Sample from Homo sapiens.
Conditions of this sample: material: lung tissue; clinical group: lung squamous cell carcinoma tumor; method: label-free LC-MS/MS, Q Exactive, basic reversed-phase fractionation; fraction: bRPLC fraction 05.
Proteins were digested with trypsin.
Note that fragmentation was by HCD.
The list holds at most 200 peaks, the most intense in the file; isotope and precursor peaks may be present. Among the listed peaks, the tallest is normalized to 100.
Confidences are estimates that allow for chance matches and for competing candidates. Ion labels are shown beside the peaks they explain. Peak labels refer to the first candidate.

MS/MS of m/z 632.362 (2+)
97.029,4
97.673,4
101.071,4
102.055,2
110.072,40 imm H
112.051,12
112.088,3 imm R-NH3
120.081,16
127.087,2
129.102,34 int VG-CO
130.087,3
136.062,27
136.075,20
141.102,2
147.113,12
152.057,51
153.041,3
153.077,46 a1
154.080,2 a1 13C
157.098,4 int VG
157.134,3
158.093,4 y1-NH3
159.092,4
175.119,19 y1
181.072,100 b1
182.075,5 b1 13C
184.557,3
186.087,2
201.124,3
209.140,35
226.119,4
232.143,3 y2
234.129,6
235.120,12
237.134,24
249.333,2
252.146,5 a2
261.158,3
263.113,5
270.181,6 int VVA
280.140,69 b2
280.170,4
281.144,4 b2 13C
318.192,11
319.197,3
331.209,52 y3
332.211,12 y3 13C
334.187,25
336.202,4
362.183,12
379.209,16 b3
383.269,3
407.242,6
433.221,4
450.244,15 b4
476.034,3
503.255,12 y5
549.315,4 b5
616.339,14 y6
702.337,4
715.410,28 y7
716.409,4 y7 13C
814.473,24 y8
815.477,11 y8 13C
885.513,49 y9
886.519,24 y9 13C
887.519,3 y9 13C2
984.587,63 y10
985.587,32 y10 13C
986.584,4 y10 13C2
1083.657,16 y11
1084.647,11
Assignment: [Carbamyl]-HVVAVVLGDVGR
Chance of being right: 0.99
Modifications: carbamylation on the N-terminus
Calculated mass: 1262.7095 Da
Bond coverage: 10 of 11
Protein: Chitobiosyldiphosphodolichol beta-mannosyltransferase (ALG1, Q9BT22)
Position in protein: 34-45
Species: Homo sapiens